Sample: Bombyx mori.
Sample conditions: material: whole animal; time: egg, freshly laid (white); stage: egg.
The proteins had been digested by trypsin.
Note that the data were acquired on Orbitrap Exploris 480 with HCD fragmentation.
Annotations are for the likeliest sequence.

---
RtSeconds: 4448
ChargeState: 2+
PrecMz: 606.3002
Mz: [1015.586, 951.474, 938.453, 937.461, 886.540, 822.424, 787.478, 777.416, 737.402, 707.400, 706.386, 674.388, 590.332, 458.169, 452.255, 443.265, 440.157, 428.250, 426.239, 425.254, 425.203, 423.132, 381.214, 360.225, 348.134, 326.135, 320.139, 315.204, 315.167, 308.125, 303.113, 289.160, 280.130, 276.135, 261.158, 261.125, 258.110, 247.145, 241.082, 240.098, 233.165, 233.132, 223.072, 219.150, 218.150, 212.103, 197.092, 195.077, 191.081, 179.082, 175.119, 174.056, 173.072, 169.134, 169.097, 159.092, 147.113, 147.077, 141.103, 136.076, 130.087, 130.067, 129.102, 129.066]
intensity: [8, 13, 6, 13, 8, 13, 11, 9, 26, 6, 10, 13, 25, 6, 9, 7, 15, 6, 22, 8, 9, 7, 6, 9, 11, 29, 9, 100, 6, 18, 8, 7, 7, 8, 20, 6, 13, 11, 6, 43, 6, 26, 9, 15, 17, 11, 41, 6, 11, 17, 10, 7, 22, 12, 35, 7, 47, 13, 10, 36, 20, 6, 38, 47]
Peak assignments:
| m/z | ion |
|---|---|
| 147.113 | y1 |
| 381.214 | y3 |
| 452.255 | y4 |
| 707.400 | y7 |
| 822.424 | y8 |
| 951.474 | y9 |
| 261.125 | b2 |
| 129.102 | y1-H2O |
| 130.087 | y1-NH3 |
| 233.132 | a2 |
Best candidate: M[+15.9949]IEDAAIASFK
Match probability: 90%
Elemental formula: C53H86N12O18S
Monoisotopic mass: 1210.5904 Da
Matched intensity: 18%
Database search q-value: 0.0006
From protein: Elongation factor Ts, mitochondrial (732893, A0A8R2R7K2)
Taxon: Bombyx mori